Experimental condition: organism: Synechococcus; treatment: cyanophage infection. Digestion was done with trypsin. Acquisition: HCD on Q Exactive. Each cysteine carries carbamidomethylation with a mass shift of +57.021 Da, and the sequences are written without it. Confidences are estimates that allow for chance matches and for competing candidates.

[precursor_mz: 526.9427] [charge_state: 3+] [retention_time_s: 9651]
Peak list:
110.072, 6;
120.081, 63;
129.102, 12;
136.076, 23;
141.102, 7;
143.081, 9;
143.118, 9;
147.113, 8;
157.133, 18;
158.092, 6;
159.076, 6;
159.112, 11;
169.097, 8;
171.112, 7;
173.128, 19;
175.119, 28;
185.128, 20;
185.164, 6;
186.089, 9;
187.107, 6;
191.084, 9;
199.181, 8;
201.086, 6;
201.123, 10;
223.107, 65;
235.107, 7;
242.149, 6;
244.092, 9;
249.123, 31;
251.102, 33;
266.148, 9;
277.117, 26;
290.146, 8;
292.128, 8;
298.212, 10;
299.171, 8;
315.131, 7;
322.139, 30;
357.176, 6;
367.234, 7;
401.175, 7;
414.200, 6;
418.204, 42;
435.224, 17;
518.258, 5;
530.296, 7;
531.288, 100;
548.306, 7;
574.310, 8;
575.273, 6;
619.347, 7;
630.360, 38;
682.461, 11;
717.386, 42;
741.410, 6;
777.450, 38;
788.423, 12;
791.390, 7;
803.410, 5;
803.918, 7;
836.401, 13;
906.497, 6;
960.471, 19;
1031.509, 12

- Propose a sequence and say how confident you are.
  SYALLAGDASVLQDR - 99%

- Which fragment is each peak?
    531.288 y4
  223.107 a2
  418.204 y3
  717.386 y6
  630.360 y5
  251.102 b2
  322.139 b3
  175.119 y1
  136.076 Y immonium
  185.128 AL internal
  960.471 y9
  157.133 AL-CO internal
  435.224 b4
  1031.509 y10
  788.423 y7
  159.112 SV-CO internal
  298.212 ALL internal
  244.092 QD internal
  266.148 y4^2
  169.097 SV-H2O internal
  290.146 y2
  548.306 b5
  401.175 y3-NH3
  619.347 b6
  791.390 b8
  530.296 b5-H2O
  235.107 YA internal
  315.131 AGDA internal
  158.092 y1-NH3
  357.176 LQD internal
  159.076 AS internal
  242.149 LQ internal
  187.107 SV internal

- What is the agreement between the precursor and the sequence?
  +0.8 ppm, based on a calculated m/z of 526.9423.

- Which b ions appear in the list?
  b2, b3, b4, b5, b6 and b8.

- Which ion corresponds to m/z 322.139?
  That peak, m/z 322.139, is b3: the first 3 residues (SYA), charge 1+.

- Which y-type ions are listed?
  y1, y2, y3, y4, y5, y6, y7, y9 and y10.